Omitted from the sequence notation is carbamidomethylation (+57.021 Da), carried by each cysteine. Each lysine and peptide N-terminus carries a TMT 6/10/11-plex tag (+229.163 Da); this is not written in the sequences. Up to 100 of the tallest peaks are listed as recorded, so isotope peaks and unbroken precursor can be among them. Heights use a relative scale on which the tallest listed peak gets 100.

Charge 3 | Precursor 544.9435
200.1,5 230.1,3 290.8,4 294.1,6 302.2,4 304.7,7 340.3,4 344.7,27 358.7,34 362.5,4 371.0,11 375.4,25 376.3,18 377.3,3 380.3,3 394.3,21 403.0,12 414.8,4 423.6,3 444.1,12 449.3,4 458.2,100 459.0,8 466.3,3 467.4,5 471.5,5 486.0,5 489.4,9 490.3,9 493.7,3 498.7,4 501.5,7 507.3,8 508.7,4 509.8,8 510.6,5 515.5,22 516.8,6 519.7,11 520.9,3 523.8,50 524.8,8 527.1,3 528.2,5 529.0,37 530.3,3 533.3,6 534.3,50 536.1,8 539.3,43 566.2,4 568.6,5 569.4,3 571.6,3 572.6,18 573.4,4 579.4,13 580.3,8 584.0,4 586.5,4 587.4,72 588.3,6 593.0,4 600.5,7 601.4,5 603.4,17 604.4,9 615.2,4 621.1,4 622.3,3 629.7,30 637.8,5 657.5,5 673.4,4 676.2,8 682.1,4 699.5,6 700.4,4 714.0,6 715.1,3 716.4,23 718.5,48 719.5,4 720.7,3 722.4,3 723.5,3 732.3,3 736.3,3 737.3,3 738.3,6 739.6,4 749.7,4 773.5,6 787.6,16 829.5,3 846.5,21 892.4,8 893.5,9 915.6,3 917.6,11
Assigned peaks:
- y3 +SLR, 375.4
- y4 +D, 490.3
- y5 +P, 587.4
- y6 +M, 718.5
- y7 +Q, 846.5
- y8 +A, 917.6
- b2 +WY, 579.4
- b3 +H, 716.4
- b3^2, 358.7
- b4 +A, 787.6
- b4^2, 394.3
- b5 +Q, 915.6
- b5^2, 458.2
- b6^2 +M, 523.8
- b7^2 +P, 572.6
- b8^2 +D, 629.7
- prec-H2O^3, 539.3
- y5+i, 588.3
- y6+i, 719.5
Proposed peptides:
1) WYHAQMPDSLR (99%)
Modifications: only the fixed ones
Calculated mass: 1631.8081 Da
Bond coverage: 7 of 10
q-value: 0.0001
Source protein: Protein ELYS (AHCTF1, Q8WYP5)
Measured neutral mass: 1631.809 Da
Order taken from the database: W1-Y2, S9-R11

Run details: Taxon: Homo sapiens. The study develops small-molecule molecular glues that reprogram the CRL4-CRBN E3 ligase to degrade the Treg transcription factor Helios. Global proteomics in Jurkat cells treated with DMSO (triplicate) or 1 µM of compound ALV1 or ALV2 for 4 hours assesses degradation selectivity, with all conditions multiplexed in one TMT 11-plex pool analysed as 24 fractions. Recorded for this sample: run type: fraction series; strain: Jurkat; material: cells; health: T-cell acute lymphoblastic leukemia cell line; time: 4 hours; tmt channels: vehicle (DMSO) x3, ALV1 1 µM, ALV2 1 µM; fraction: 11. Proteins were subjected to digestion with trypsin. The instrument was Orbitrap Fusion Lumos, and the fragmentation method was CID. MS2 resolution: low (0.5 m/z tolerance).